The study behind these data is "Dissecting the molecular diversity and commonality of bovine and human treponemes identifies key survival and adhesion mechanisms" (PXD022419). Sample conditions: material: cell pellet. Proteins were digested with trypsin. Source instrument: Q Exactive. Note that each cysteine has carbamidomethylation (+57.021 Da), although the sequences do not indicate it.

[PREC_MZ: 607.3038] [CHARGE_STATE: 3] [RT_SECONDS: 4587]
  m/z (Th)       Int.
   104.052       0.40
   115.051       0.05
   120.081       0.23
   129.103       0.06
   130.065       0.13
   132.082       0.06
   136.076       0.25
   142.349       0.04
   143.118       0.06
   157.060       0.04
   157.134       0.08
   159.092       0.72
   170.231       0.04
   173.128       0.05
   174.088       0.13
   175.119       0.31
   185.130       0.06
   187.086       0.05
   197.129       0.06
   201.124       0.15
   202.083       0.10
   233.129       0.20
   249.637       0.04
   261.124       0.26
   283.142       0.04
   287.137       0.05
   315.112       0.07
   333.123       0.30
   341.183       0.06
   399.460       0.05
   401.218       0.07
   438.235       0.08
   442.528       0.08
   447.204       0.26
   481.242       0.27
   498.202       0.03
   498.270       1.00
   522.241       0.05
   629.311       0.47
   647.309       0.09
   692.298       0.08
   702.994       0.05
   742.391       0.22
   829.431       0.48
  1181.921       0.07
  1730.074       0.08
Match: NSMVPYWLSLMPPER
Assignment confidence: 0.99
Matched intensity: 79%; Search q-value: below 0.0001; Source protein: Flagellar protein FlbB (FUT82_14760, A0A0B7GTV2); Observed mass: 1818.890 Da; Residues whose order the peaks leave open: N1-S2, V4-Y6, W7-L8, P13-E14
Fragment annotation:
m/z 104.052: imm(M)
m/z 136.076: imm(Y)
m/z 159.092: imm(W)
m/z 173.128: LS-CO internal
m/z 174.088: a2
m/z 175.119: y1
m/z 197.129: VP internal
m/z 201.124: LS internal
m/z 202.083: b2
m/z 233.129: PY-CO internal
m/z 249.637: y4(2+)
m/z 261.124: PY internal
m/z 287.137: y2-NH3
m/z 315.112: b3-H2O
m/z 333.123: b3
m/z 401.218: y3
m/z 447.204: PYW internal
m/z 481.242: y4-NH3
m/z 498.270: y4
m/z 629.311: y5
m/z 692.298: b6
m/z 742.391: y6
m/z 829.431: y7